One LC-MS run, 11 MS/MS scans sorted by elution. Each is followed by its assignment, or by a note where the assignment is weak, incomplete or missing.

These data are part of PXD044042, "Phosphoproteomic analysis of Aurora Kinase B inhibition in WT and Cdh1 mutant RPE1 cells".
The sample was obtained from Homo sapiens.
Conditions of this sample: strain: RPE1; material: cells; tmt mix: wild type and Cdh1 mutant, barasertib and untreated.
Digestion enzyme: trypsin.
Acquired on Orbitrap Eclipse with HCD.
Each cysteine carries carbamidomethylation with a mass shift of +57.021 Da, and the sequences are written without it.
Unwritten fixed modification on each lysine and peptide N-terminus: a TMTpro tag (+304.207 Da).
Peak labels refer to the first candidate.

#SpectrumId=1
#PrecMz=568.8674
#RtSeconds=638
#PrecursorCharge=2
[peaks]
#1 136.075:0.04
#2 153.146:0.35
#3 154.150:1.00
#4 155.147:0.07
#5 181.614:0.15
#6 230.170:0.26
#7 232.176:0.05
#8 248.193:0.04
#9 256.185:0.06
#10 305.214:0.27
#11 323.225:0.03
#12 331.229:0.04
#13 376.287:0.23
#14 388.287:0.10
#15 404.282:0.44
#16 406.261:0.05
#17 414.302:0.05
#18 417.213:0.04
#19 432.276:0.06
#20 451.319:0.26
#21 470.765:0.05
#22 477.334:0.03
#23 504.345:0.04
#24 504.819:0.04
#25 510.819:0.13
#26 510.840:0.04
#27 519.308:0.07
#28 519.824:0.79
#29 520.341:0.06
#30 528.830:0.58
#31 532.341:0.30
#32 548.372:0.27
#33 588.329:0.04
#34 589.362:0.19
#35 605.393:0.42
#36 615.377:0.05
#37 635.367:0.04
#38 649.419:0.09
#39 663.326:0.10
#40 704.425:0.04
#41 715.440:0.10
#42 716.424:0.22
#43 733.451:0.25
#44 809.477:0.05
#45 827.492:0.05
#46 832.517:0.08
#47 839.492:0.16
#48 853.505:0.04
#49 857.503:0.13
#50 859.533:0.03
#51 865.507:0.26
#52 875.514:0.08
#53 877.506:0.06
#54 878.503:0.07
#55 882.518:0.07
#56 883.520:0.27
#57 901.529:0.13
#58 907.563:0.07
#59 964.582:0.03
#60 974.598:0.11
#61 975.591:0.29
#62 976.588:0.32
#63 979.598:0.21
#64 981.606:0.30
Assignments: -
First choice: no reliable match

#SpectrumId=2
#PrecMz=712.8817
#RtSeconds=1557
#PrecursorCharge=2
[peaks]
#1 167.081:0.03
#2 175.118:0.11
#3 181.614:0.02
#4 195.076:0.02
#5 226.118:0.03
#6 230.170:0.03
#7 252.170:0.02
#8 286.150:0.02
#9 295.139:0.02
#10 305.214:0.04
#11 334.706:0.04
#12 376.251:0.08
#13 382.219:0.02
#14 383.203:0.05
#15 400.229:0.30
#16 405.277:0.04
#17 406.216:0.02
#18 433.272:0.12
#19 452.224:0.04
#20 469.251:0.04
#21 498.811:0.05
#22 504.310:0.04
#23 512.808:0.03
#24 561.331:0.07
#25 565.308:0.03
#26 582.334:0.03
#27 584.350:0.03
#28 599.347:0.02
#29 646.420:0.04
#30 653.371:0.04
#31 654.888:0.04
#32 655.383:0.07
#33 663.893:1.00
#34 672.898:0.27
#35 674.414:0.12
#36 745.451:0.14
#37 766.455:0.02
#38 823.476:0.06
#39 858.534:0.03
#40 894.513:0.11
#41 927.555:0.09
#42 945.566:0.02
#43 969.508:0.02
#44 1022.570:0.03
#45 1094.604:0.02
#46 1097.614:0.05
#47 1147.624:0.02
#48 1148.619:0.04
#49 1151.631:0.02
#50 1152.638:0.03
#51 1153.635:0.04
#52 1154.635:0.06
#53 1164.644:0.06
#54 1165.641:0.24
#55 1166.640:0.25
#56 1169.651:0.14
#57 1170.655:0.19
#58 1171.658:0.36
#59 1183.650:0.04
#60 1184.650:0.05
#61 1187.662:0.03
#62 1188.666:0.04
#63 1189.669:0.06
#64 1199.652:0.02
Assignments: -
First choice: not identified

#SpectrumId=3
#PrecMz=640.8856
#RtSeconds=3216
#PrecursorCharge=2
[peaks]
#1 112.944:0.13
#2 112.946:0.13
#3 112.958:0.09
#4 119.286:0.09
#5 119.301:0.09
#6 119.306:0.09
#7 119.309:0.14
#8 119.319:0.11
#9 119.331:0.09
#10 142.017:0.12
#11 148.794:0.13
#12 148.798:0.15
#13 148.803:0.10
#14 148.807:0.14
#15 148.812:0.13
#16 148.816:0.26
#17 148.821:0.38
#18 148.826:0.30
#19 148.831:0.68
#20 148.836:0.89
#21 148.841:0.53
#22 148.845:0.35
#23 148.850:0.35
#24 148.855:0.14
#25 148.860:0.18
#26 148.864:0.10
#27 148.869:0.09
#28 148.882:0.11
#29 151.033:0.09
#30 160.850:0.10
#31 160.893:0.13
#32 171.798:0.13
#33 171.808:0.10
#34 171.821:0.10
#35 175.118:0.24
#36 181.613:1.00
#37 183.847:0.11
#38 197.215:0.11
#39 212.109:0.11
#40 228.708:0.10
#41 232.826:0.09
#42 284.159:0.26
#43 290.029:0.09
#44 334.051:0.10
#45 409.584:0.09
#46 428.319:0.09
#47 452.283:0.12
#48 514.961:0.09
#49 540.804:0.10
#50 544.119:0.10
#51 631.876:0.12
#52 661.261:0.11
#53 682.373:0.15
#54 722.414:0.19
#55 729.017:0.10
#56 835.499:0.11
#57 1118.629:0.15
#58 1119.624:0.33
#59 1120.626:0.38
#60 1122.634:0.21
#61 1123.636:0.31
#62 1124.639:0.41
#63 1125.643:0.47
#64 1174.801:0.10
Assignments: {"175.118": "y1", "452.283": "b1", "631.876": "precursor-H2O²⁺", "722.414": "b4", "835.499": "b5"}
First choice: FQAALALSR 60% or something unlisted 40%

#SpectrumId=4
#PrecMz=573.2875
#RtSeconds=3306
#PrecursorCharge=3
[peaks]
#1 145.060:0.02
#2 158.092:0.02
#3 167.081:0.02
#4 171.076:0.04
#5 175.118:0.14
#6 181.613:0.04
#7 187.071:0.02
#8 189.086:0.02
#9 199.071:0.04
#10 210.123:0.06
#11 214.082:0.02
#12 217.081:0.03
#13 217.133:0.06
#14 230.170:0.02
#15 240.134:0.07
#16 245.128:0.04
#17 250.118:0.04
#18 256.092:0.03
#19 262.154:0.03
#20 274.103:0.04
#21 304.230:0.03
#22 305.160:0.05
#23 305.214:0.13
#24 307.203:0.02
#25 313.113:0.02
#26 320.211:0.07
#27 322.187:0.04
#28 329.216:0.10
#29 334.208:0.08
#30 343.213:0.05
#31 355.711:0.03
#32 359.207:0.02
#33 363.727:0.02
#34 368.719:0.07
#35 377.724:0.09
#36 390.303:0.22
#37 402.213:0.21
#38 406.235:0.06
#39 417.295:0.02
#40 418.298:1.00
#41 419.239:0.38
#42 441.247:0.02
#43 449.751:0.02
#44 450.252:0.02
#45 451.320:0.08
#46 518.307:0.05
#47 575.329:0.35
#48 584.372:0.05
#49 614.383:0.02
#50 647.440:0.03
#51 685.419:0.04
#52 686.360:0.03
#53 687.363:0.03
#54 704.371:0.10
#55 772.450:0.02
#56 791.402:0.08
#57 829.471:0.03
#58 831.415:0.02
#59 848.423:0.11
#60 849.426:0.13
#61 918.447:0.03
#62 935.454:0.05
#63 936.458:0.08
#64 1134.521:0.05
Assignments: {"145.060": "internal SG", "158.092": "y1-NH3", "171.076": "internal TS-H2O", "175.118": "y1", "187.071": "internal EG", "189.086": "internal TS", "199.071": "internal SE-H2O", "210.123": "y3²⁺", "217.081": "internal SE", "217.133": "internal PF-CO", "245.128": "internal PF", "256.092": "internal GSE-H2O", "274.103": "internal GSE", "305.160": "y2-NH3", "305.214": "intact tag", "322.187": "y2", "390.303": "a1", "402.213": "y3-NH3", "418.298": "b1", "419.239": "y3", "518.307": "y4", "575.329": "y5", "584.372": "b3-H3PO4", "685.419": "b4-H3PO4", "686.360": "y6-H2O", "704.371": "y6", "772.450": "b5-H3PO4", "791.402": "y7", "829.471": "b6-H3PO4", "848.423": "y8", "935.454": "y9"}
First choice: LPS(ph)TSGSEGVPFR 80% or LPST(ph)SGSEGVPFR 20%
Localization is not certain.
From protein: Ephrin type-A receptor 2 (EPHA2, P29317)
Position in protein: 895-907

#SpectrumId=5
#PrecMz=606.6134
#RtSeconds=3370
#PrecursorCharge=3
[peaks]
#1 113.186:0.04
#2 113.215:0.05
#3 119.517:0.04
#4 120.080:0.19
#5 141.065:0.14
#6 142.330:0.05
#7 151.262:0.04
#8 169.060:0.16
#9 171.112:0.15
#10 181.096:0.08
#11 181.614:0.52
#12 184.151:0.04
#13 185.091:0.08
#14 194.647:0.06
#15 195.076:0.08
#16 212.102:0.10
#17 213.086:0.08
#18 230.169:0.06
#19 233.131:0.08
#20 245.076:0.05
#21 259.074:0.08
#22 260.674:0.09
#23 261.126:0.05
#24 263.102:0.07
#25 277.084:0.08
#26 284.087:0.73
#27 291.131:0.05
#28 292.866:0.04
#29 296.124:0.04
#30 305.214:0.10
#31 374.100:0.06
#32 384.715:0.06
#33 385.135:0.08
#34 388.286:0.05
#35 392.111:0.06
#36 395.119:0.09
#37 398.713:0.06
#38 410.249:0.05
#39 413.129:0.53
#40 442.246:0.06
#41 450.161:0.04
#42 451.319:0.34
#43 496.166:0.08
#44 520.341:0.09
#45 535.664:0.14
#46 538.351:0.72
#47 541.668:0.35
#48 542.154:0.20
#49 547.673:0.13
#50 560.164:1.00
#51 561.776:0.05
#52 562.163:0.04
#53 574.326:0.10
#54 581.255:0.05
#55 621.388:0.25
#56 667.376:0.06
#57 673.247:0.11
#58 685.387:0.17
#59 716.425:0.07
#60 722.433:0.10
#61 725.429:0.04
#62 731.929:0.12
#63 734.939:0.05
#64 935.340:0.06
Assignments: -
First choice: unidentified

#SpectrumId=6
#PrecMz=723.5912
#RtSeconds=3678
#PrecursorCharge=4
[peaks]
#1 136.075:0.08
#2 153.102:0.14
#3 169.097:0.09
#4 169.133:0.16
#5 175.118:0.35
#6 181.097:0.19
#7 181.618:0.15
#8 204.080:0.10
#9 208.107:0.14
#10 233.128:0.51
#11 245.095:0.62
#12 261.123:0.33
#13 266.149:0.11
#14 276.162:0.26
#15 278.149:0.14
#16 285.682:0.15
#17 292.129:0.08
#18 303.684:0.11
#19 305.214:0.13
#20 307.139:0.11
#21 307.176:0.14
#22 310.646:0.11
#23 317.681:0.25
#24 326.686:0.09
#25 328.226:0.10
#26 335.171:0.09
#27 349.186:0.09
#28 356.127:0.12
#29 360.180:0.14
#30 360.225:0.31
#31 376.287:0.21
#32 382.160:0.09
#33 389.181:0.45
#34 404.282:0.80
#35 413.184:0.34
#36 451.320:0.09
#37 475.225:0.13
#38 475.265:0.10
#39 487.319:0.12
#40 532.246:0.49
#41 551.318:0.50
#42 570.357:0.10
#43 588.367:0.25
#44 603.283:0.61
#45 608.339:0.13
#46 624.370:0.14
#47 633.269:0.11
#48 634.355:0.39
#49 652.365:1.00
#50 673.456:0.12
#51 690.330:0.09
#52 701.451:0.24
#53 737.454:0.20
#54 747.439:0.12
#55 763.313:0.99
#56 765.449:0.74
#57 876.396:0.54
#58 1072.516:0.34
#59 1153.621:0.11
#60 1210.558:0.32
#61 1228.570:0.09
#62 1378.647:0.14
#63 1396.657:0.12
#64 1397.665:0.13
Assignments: {"136.075": "imm(Y)", "169.097": "internal PA", "175.118": "y1", "233.128": "internal PY-CO", "245.095": "internal PM(ox)", "261.123": "internal PY", "292.129": "internal YQ", "305.214": "intact tag", "376.287": "a1", "382.160": "y7²⁺", "389.181": "internal PYQ", "404.282": "b1", "413.184": "internal PM(ox)PA", "475.225": "y4", "487.319": "b2-CH4SO", "532.246": "y5", "551.318": "b2", "588.367": "b3-CH4SO", "603.283": "y6", "624.370": "a3", "633.269": "internal PYQPM(ox)", "634.355": "b3-H2O", "652.365": "b3", "701.451": "b4-CH4SO", "737.454": "a4", "747.439": "b4-H2O", "763.313": "y7", "765.449": "b4", "876.396": "y8", "1072.516": "y10", "1153.621": "b7", "1228.570": "y12-H3PO4", "1396.657": "y14-H3PO4", "1397.665": "y14-H3PO4 13C"}
First choice: VM(ox)TIPYQPM(ox)PASS(ph)PVICAGGQDR 75% or VM(ox)TIPYQPM(ox)PAS(ph)SPVICAGGQDR 20%
Localization is not certain.
From protein: Poly(rC)-binding protein 1 (PCBP1, Q15365)
Position in protein: 178-200

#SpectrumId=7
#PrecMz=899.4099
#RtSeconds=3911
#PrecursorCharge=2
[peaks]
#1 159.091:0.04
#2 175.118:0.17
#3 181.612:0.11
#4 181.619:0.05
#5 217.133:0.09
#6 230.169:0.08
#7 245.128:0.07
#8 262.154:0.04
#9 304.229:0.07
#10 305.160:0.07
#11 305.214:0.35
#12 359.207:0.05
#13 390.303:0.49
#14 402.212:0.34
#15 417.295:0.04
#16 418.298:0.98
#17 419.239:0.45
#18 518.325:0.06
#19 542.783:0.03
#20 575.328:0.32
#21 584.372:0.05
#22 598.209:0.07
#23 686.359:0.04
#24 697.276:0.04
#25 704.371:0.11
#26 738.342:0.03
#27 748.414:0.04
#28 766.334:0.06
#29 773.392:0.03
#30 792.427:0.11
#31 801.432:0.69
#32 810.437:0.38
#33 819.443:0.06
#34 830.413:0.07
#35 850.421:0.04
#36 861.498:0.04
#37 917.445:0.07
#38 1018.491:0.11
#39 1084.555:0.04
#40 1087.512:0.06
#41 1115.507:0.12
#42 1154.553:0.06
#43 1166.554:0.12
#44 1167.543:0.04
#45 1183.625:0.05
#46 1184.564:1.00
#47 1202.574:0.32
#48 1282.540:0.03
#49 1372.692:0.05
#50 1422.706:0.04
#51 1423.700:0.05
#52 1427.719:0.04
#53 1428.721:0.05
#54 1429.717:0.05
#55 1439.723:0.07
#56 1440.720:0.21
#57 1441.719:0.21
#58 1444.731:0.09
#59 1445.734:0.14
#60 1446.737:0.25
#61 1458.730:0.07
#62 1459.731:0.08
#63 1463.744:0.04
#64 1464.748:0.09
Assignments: {"175.118": "y1", "305.160": "y2-NH3", "305.214": "intact tag", "390.303": "a1", "402.212": "y3-NH3", "418.298": "b1", "419.239": "y3", "575.328": "y5", "584.372": "b3-H3PO4", "686.359": "y6-H2O", "704.371": "y6", "773.392": "y7-H3PO4", "830.413": "y8-H3PO4", "850.421": "precursor-H3PO4²⁺", "917.445": "y9-H3PO4", "1018.491": "y10-H3PO4", "1282.540": "y12-H3PO4"}
First choice: LPS(ph)TSGS(ph)EGVPFR 90% or LPS(ph)TS(ph)GSEGVPFR 5%
Localization is not certain.
Precursor error: -1.1 ppm
Matched intensity: 40%
From protein: Ephrin type-A receptor 2 (EPHA2, P29317)
Position in protein: 895-907
Residues whose order the peaks leave open: P2-S7, G9-V10, P11-F12

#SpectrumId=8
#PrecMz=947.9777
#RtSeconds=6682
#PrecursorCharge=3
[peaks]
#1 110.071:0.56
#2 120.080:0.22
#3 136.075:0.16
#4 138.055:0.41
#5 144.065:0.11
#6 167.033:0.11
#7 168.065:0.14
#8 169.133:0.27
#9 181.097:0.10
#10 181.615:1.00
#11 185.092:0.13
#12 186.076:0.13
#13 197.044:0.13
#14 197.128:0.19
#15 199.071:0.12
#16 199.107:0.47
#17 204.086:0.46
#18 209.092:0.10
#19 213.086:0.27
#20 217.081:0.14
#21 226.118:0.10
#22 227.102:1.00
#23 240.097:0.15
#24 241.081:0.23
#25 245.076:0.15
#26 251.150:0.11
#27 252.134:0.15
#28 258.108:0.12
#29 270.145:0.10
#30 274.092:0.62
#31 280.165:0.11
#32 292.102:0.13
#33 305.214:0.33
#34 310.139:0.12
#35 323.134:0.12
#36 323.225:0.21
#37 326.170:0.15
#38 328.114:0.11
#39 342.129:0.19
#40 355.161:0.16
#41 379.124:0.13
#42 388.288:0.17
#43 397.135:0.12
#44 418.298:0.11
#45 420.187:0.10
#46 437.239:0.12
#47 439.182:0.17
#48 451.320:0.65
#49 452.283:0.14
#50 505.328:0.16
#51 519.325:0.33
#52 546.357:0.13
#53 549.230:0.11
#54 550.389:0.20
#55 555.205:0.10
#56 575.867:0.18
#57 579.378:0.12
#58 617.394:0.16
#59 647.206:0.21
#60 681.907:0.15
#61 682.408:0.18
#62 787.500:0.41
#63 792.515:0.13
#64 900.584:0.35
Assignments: -
First choice: unidentified

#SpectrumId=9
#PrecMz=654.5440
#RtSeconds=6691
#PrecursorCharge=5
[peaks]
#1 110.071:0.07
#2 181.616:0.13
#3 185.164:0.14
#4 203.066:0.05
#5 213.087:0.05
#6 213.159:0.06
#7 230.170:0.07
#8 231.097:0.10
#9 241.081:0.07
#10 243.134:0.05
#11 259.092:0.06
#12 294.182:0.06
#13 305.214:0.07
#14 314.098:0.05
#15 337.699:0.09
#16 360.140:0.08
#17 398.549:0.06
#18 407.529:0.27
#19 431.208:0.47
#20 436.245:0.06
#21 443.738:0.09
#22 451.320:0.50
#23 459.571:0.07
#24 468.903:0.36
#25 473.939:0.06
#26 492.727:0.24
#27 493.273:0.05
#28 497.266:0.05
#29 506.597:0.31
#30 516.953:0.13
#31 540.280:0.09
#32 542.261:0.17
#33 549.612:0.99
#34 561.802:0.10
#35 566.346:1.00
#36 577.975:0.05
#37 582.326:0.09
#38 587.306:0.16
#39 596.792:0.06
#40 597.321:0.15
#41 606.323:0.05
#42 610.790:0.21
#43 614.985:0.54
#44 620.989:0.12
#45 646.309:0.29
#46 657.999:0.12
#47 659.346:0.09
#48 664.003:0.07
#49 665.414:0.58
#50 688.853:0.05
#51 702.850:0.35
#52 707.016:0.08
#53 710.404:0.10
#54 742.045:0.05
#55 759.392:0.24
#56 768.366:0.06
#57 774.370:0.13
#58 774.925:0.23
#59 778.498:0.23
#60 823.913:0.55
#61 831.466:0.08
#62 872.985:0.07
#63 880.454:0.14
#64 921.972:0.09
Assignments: {"110.071": "imm(H)", "185.164": "internal VL-CO", "203.066": "internal SD", "213.087": "internal PD", "213.159": "internal VL", "231.097": "internal TE", "241.081": "internal EE-H2O", "243.134": "internal LE", "259.092": "internal EE", "294.182": "b3-H3PO4²⁺", "305.214": "intact tag", "337.699": "b4-H3PO4²⁺", "360.140": "internal TEE", "407.529": "b8³⁺", "431.208": "b9³⁺", "443.738": "b6-H3PO4²⁺", "451.320": "y1", "468.903": "b10³⁺", "492.727": "b6²⁺", "493.273": "b7-H3PO4²⁺", "506.597": "b11³⁺", "542.261": "b7²⁺", "549.612": "b12³⁺", "561.802": "b8-H3PO4²⁺", "566.346": "y2", "587.306": "b13³⁺", "597.321": "b9-H3PO4²⁺", "610.790": "b8²⁺", "620.989": "b14³⁺", "646.309": "b9²⁺", "664.003": "b15³⁺", "665.414": "y3", "702.850": "b10²⁺", "707.016": "b16³⁺", "710.404": "b11-H3PO4²⁺", "759.392": "b11²⁺", "774.370": "b18³⁺", "774.925": "b12-H3PO4²⁺", "778.498": "y4", "823.913": "b12²⁺", "831.466": "b13-H3PO4²⁺", "880.454": "b13²⁺", "921.972": "b14-H2O²⁺"}
First choice: RGS(ph)SPDVHALLEITEESDAVLVDK 55% or RGSS(ph)PDVHALLEITEESDAVLVDK 45%
Localization is not certain.
From protein: Caveolae-associated protein 1 (CAVIN1, Q6NZI2)
Position in protein: 363-386

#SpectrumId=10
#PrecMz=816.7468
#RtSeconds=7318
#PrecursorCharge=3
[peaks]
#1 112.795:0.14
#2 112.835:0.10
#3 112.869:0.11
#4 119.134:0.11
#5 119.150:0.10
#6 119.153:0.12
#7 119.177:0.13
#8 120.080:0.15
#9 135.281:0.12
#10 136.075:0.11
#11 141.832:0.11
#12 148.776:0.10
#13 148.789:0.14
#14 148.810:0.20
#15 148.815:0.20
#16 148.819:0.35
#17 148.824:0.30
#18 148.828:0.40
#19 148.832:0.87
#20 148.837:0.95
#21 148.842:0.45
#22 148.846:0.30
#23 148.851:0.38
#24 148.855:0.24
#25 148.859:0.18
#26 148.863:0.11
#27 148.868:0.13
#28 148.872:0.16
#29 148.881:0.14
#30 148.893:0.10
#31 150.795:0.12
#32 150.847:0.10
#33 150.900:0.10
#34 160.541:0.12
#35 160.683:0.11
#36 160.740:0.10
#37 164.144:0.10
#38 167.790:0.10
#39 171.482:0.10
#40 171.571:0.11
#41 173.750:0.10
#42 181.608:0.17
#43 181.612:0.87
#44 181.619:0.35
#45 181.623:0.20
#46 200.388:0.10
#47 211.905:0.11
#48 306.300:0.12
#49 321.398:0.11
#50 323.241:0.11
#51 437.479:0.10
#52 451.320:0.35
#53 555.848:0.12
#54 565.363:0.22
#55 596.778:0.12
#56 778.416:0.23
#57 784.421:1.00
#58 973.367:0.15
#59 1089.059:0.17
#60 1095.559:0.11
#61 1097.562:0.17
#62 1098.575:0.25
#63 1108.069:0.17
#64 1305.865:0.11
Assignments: -
First choice: no peptide assigned

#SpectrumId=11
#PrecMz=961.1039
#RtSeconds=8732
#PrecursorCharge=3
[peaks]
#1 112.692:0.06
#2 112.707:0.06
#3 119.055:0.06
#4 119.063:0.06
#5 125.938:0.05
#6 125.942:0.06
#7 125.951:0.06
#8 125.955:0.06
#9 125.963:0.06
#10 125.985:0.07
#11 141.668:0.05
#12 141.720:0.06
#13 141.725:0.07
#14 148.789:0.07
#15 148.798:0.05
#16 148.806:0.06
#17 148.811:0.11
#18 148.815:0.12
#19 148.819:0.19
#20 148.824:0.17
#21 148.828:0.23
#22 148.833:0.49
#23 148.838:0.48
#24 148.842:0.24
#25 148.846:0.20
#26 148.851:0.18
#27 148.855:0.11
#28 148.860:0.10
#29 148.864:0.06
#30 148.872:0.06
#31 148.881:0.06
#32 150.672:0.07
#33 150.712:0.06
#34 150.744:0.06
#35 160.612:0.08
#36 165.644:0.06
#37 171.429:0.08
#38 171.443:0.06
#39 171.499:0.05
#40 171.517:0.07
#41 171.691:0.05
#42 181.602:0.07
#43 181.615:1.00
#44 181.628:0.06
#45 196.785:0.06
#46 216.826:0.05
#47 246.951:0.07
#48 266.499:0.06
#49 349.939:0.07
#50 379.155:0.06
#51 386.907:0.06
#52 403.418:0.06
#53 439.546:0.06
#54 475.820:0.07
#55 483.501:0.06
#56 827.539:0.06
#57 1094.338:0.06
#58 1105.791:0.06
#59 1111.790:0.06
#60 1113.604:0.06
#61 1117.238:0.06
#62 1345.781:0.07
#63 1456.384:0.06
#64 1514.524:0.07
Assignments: -
First choice: no confident match